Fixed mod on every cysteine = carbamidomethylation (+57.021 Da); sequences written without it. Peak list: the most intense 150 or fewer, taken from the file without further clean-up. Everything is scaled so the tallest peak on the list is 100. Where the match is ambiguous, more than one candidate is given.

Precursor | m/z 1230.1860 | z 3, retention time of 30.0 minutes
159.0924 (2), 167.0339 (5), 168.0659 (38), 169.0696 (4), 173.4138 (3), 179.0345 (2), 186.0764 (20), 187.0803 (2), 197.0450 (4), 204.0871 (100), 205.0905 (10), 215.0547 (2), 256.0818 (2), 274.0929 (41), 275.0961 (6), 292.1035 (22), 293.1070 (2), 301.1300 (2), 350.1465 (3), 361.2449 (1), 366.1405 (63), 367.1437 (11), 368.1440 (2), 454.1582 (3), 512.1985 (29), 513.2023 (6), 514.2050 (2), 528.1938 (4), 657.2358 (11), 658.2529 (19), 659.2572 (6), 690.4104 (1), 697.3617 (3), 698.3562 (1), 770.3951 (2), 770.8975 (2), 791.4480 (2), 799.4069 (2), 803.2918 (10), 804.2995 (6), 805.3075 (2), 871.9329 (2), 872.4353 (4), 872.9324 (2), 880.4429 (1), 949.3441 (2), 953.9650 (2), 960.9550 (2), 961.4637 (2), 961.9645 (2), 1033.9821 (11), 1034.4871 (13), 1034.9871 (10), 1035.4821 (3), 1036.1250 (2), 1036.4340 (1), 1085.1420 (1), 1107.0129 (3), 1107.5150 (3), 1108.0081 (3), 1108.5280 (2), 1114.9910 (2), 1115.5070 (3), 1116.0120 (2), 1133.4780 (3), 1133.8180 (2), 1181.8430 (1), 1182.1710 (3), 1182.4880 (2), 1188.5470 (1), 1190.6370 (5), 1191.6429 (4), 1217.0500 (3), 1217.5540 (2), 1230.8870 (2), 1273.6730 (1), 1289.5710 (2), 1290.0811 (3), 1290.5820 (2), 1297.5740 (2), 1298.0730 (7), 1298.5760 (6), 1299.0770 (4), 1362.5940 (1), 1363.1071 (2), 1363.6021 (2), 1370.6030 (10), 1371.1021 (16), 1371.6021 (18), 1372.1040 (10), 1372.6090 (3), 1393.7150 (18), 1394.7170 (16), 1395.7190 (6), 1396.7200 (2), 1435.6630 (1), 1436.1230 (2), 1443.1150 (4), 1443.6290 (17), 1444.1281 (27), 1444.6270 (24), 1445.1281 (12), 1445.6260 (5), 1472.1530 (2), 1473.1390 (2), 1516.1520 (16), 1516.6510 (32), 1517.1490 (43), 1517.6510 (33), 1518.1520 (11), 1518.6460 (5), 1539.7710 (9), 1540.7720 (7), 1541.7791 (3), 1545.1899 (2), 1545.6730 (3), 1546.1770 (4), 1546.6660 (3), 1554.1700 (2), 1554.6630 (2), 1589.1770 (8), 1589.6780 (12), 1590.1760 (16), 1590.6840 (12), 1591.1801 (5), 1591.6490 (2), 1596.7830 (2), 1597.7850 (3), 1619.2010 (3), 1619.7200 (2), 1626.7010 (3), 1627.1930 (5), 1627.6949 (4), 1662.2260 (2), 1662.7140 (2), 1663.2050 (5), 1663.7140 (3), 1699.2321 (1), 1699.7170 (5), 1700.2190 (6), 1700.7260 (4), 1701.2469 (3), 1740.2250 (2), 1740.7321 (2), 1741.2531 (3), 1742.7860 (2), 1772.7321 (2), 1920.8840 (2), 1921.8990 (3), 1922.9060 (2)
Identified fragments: 361.2449 (y3 +TLK), 690.4104 (y6 +SLE), 791.4480 (y7 +T), 301.1300 (b2 +WN), 168.0659 (HexNAc-2H2O oxonium), 186.0764 (HexNAc-H2O oxonium), 204.0871 (HexNAc oxonium), 274.0929 (NeuAc-H2O oxonium), 292.1035 (NeuAc oxonium), 366.1405 (HexHexNAc oxonium), 512.1985 (HexHexNAcFuc oxonium), 528.1938 (Hex2HexNAc oxonium), 657.2358 (HexHexNAcNeuAc oxonium), 697.3617 (Y1(2+)), 770.3951 (Y1+Fuc(2+)), 871.9329 (Y2+Fuc(2+)), 960.9550 (Y4(2+)), 1190.6370 (Y0), 1393.7150 (Y1), 1539.7710 (Y1+Fuc), 159.0924 (imm. W), 169.0696 (HexNAc-2H2O oxonium M+1), 187.0803 (HexNAc-H2O oxonium M+1), 205.0905 (HexNAc oxonium M+1), 275.0961 (NeuAc-H2O oxonium M+1), 293.1070 (NeuAc oxonium M+1), 367.1437 (HexHexNAc oxonium M+1), 368.1440 (HexHexNAc oxonium M+2), 513.2023 (HexHexNAcFuc oxonium M+1), 514.2050 (HexHexNAcFuc oxonium M+2), 770.8975 (Y1+Fuc(2+) M+1), 872.4353 (Y2+Fuc(2+) M+1), 872.9324 (Y2+Fuc(2+) M+2), 961.4637 (Y4(2+) M+1), 961.9645 (Y4(2+) M+2), 1191.6429 (Y0 M+1), 1394.7170 (Y1 M+1), 1395.7190 (Y1 M+2), 1396.7200 (Y1 M+3), 1540.7720 (Y1+Fuc M+1), 1541.7791 (Y1+Fuc M+2)
Best hit: WNVTSLETLK with an N-glycan of about 2497 Da, composition not settled, taking the precursor as the M+1 isotope peak
Reliability: 90%
Could also be: nothing close
Observed mass: 3687.536 Da

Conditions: The specimen is from Homo sapiens. Proteolysis: trypsin. Acquisition instrument: Orbitrap Fusion.